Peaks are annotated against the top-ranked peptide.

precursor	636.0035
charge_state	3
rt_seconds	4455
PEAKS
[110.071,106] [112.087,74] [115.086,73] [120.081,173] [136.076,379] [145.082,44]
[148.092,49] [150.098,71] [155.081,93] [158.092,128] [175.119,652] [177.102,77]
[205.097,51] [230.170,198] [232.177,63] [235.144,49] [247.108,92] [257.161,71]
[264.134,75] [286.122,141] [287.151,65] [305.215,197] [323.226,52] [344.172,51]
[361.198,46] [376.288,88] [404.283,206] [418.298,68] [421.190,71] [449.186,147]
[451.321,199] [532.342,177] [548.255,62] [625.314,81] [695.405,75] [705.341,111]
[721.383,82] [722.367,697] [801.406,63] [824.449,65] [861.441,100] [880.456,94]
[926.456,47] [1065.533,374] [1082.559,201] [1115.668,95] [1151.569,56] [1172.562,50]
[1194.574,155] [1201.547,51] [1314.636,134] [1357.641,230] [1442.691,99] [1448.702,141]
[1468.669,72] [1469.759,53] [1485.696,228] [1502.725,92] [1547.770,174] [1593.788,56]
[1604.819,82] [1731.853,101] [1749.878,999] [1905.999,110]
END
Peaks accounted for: 175.119 y1 +R; 625.314 y5; 722.367 y6 +P; 1082.559 y9 +GFR; 1502.725 y12 +QYE; 404.283 b1 +[TMTpro]-V; 532.342 b2 +Q; 695.405 b3 +Y; 824.449 b4 +E; 1469.759 b10; 158.092 y1-NH3; 257.161 y2-NH3; 705.341 y6-NH3; 861.441 y7-NH3; 1065.533 y9-NH3; 1194.574 y10-NH3; 1357.641 y11-NH3; 1485.696 y12-NH3; 376.288 a1; 1905.999 precursor; 155.081 PG internal; 177.102 GF-CO internal; 205.097 GF internal; 286.122 PGM internal; 361.198 GFR internal; 449.186 PGMY internal; 548.255 PGMYV internal; 112.087 imm R-NH3; 120.081 imm F; 136.076 imm Y; 305.215 whole tag
Peptide call: [TMTpro]-VQYEGFRPGMYVR
Match confidence: very strong
Modifications: a TMTpro tag on the N-terminus
Molecular formula: C81[13C]7H133N21[15N]2O22S
Explained intensity: 59%
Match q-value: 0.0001
Source protein: MKIAA0187 protein (Bms1, Q6ZQH0)
Protein positions: 882-894
Protein's organism: Mus musculus
Neutral mass: 1904.989 Da

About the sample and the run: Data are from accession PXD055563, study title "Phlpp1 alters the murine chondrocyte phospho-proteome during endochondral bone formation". Organism: Mus musculus. Experimental condition: material: chondrocytes; extract: total protein (unenriched); fraction: 08. Proteolysis was carried out with trypsin. Mass spectrometer: Orbitrap Fusion Lumos.